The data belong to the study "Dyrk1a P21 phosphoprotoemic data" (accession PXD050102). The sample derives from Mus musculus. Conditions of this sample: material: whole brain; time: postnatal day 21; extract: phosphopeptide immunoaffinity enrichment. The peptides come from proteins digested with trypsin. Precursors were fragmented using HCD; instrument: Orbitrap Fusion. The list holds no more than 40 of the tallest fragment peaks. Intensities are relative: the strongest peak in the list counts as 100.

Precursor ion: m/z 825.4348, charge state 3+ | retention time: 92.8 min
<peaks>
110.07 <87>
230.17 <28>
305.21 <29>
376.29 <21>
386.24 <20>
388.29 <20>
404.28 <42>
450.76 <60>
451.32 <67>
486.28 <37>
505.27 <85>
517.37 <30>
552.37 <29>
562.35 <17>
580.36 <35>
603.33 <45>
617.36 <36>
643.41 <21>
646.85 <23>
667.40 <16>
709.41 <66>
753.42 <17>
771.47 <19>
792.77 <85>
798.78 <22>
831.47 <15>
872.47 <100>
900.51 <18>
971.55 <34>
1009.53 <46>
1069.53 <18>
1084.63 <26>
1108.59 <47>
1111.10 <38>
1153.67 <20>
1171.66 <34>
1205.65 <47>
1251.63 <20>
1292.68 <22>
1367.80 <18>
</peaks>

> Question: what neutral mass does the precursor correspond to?
In daltons, 2473.283, from (m/z − 1.00728) × 3.

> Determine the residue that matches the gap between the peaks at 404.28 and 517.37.
gap=113.09; residue=leucine or isoleucine (L/I); residue mass=113.08

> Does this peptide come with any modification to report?
Yes, this peptide has a TMTpro tag on the N-terminus, phosphorylation on S4 and a TMTpro tag on K16.

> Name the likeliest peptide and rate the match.
* [TMTpro]-VLGS[Phospho]QEALSPVHYEEK[TMTpro] | firm, 99%

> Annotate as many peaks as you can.
110.07 (Imm-H), 305.21 (tag ion), 376.29 (a1+), 404.28 (b1+), 451.32 (y1+), 505.27 (y5++), 517.37 (b2+), 562.35 (y2-H2O+), 580.36 (y2+), 603.33 (y7++), 643.41 (b4-H3PO4+), 646.85 (y8++), 709.41 (y3+), 771.47 (b5-H3PO4+), 792.77 (precursor-H3PO4+++), 872.47 (y4+), 900.51 (b6-H3PO4+), 971.55 (b7-H3PO4+), 1009.53 (y5+), 1069.53 (b7+), 1084.63 (b8-H3PO4+), 1108.59 (y6+), 1171.66 (b9-H3PO4+), 1205.65 (y7+), 1251.63 (b9-H2O+), 1292.68 (y8+), 1367.80 (b11-H3PO4+)